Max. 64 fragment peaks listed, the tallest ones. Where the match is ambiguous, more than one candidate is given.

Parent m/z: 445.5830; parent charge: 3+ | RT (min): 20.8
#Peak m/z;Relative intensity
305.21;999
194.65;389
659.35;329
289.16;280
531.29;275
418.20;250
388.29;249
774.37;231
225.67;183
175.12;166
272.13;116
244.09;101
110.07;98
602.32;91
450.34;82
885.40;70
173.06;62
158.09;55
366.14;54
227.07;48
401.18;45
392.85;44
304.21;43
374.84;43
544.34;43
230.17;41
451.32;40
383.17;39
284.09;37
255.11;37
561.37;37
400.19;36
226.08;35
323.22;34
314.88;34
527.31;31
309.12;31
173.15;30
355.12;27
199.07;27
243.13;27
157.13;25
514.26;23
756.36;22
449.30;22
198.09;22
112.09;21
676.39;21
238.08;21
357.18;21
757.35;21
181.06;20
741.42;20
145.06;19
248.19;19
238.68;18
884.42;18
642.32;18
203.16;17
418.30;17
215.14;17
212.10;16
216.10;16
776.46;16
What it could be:
  (tmtpro)-KQDGAIENR, probability 0.85
  K(tmtpro)QDGAIENR, probability 0.10
These differ only in where the modification sits.
Molecular formula: C49[13C]7H96N16[15N]2O19
Matched intensity: 64%
From protein: Plasma membrane calcium-transporting ATPase 1 (Atp2b1, G5E829)
Order not fixed by the main ion series: K1-Q2
Fragment ions for the leading candidate:
ion	m/z
y1 +R	175.12
y2 +N	289.16
y3 +E	418.20
y4 +I	531.29
y5 +A	602.32
y6 +G	659.35
y7 +D	774.37
b2 +(tmtpro)-KQ	561.37
b3 +D	676.39
y1-NH3	158.09
y2-NH3	272.13
y3-H2O	400.19
y3-NH3	401.18
y4-NH3	514.26
y6-NH3	642.32
y7-H2O	756.36
y7-NH3	757.35
y8-H2O	884.42
y8-NH3	885.40
b2-NH3	544.34
int. DG-CO	145.06
int. DG	173.06
int. IE-CO	215.14
int. QD-CO	216.10
int. IE	243.13
int. QD	244.09
int. IEN	357.18
Imm-R-NH3	112.09
whole tag	305.21

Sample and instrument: Sample from Mus musculus. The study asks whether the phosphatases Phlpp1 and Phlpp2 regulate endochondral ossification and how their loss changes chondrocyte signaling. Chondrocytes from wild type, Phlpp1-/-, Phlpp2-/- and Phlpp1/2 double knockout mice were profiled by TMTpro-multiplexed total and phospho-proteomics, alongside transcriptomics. Sample details: material: chondrocytes; extract: total protein (unenriched); fraction: 10. Protease used: trypsin. Spectrometer: Orbitrap Fusion Lumos.